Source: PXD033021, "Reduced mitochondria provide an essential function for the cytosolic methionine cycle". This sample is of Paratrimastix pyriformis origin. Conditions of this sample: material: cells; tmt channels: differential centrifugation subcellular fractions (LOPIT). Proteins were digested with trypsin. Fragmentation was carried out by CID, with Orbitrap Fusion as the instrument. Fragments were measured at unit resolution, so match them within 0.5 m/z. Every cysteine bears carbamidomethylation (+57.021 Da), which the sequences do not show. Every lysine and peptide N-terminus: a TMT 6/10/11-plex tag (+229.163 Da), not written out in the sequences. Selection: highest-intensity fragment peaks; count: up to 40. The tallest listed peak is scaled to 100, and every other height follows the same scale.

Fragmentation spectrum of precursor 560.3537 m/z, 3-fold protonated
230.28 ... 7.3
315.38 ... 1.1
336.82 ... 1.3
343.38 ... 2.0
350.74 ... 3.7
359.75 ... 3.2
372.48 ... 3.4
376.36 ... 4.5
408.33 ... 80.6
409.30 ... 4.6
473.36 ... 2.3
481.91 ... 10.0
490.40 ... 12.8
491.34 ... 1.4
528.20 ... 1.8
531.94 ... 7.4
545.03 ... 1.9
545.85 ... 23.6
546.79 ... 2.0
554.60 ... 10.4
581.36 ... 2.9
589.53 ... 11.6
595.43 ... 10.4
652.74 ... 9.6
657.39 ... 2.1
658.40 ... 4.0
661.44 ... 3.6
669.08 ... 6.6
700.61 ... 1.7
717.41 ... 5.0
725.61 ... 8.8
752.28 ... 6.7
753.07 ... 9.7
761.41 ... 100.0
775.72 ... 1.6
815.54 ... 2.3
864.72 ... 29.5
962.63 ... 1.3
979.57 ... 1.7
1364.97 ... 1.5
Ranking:
1. LKDFQVNK, 0.99
Intensity explained: 55%; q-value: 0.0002; Protein's organism: Paratrimastix pyriformis; Stretches of unproven order: none
Fragment assignments:
- 343.38: b1
- 376.36: y1
- 408.33: b3++
- 481.91: b4++
- 490.40: y2
- 491.34: y2 isotope
- 545.85: b5++
- 554.60: parent-H2O+++
- 589.53: y3
- 595.43: b6++
- 652.74: b7++
- 669.08: y7++
- 700.61: b2
- 717.41: y4
- 815.54: b3
- 864.72: y5
- 962.63: b4
- 979.57: y6